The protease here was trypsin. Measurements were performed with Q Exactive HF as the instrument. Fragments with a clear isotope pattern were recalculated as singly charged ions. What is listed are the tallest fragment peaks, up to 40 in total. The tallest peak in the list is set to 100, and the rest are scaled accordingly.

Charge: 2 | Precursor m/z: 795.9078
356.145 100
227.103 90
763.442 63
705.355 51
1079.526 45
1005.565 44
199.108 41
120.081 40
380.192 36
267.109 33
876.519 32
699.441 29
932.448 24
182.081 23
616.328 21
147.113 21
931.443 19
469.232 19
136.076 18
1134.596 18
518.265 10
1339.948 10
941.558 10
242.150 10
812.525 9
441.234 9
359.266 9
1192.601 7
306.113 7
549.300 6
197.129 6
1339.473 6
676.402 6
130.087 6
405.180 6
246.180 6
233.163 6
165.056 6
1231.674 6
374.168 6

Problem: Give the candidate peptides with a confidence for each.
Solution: [Gln->pyro-Glu]-QFTPEEISAM[Oxidation]VLVK [99%]

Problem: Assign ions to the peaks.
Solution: {"y1 +K": 147.113, "y2 +V": 246.180, "y3 +L": 359.266, "y6 +AM[Oxidation]V": 676.402, "y7 +S": 763.442, "y8 +I": 876.519, "y9 +E": 1005.565, "y10 +E": 1134.596, "y11 +P": 1231.674, "y11++": 616.328, "y1-NH3": 130.087, "y7-CH4SO": 699.441, "y8-CH4SO": 812.525, "internal SAM[Oxidation]": 306.113, "internal PEE": 356.145, "internal SAM[Oxidation]V": 405.180, "Imm-F": 120.081}

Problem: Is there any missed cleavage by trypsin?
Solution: Zero missed sites.

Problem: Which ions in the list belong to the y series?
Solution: y1, y2, y3, y6, y7, y8, y9, y10 and y11.